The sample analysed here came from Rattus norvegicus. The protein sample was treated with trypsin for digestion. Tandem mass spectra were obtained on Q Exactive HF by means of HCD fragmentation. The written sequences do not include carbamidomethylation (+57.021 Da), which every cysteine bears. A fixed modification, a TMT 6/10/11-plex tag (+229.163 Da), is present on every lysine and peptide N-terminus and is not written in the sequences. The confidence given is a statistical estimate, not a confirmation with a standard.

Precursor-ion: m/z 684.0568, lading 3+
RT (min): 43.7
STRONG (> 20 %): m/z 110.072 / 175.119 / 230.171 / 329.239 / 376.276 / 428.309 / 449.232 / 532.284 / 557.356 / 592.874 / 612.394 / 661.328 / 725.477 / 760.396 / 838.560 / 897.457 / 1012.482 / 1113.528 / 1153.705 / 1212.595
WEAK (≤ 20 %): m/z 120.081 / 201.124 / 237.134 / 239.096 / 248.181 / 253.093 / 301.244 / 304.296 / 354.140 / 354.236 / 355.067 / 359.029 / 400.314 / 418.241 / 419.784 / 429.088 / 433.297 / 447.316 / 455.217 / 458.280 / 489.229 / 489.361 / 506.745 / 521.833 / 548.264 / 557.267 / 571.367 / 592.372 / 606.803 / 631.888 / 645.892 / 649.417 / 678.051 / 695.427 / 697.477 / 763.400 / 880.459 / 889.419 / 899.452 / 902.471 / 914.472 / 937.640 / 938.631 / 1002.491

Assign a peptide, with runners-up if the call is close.
VVPSLLVTDHVENSGVR
How sure: almost certain
Other possibilities: none close

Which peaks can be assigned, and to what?
175.12  y1
418.24  y4
532.28  y5
661.33  y6
760.40  y7
897.46  y8
449.23  y8++
1012.48  y9
506.75  y9++
1113.53  y10
557.27  y10++
1212.60  y11
606.80  y11++
763.40  y14++
329.24  b1
428.31  b2
612.39  b4
725.48  b5
838.56  b6
1153.71  b9
645.89  b10++
548.26  y10-H2O++
301.24  a1
400.31  a2
678.05  parent-H2O+++
201.12  internal SL
237.13  internal HV
253.09  internal DH
354.14  internal TDH
110.07  imm H
230.17  intact tag

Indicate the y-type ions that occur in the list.
y1, y4, y5, y6, y7, y8, y9, y10, y11 and y14.

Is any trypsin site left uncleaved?
No site was missed.